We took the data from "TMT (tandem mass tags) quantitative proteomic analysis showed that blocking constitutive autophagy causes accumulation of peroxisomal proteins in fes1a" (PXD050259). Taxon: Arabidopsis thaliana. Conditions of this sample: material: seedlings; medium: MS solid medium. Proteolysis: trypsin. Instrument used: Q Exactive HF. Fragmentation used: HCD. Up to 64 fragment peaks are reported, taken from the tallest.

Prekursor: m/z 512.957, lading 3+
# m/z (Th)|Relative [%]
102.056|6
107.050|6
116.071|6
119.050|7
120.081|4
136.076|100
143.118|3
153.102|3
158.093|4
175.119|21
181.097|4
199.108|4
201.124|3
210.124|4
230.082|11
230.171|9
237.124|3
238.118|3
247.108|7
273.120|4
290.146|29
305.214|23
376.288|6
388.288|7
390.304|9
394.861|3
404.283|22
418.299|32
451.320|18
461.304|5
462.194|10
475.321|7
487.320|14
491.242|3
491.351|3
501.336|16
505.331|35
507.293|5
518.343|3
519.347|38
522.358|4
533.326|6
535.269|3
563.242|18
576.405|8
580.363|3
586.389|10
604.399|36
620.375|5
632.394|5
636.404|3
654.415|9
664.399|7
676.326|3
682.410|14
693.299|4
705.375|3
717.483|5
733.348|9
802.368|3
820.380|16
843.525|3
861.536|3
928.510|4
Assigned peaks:
m/z 158.093: y1-NH3
m/z 175.119: y1
m/z 273.120: y2-NH3
m/z 290.146: y2
m/z 305.214: tag ion
m/z 376.288: a1
m/z 404.283: b1
m/z 462.194: y4
m/z 487.320: b2-H2O
m/z 505.331: b2
m/z 563.242: y5
m/z 576.405: a3
m/z 586.389: b3-H2O
m/z 604.399: b3
m/z 676.326: y6
m/z 717.483: b4
m/z 733.348: y7
m/z 802.368: y8-H2O
m/z 820.380: y8
m/z 843.525: b6-H2O
m/z 861.536: b6
Rank 1: [TMTpro]-VTVISGLTGDDR (confidence 99%)
Mods: a TMTpro tag on the N-terminus; Formula: C59[13C]7H114N16[15N]2O23; Calculated mass: 1535.8480 Da; Bonds covered: 10 of 11; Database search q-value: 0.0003; Neutral mass: 1535.849 Da; Residues whose order the peaks leave open: G9-D10